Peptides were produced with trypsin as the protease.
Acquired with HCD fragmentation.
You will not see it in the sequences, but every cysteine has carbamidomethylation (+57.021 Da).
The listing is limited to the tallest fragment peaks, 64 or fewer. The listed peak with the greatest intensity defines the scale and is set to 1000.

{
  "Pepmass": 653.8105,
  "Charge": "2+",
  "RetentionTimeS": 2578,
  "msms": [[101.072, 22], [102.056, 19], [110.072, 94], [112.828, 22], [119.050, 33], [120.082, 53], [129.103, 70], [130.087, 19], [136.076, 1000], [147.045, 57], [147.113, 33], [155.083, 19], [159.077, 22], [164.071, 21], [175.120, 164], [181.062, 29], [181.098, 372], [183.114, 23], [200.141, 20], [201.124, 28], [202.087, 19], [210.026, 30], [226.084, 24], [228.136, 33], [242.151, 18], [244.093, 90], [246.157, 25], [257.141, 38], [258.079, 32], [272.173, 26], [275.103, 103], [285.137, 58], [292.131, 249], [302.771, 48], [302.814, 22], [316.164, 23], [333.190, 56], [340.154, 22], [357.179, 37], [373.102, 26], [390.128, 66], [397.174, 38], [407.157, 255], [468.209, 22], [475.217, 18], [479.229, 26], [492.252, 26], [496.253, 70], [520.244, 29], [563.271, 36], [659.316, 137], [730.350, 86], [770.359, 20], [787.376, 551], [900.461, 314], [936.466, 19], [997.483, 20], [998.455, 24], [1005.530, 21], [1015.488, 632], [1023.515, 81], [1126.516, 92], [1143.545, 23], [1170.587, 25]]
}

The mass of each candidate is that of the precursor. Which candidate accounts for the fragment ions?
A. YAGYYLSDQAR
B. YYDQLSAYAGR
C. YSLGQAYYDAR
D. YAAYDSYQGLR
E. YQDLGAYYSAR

E
In terms of matched b and y ions, the counts are 5 for A, 2 for B, 3 for C, 2 for D and 13 for E.

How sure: almost certain, 99%
Assignments:
136.076	imm. Y
1015.488	y9
787.376	y7
900.461	y8
407.157	b3
292.131	b2
175.120	y1
659.316	y5
275.103	b2-NH3
1126.516	y10-NH3
244.093	internal-QD
730.350	y6
496.253	y4
390.128	b3-NH3
333.190	y3
357.179	internal-QDL
563.271	y10-H2O++
520.244	b4
479.229	y4-NH3
246.157	y2
998.455	y9-NH3
316.164	y3-NH3
1143.545	y10
159.077	internal-SA
101.072	imm. Q
997.483	y9-H2O
242.151	internal-LGA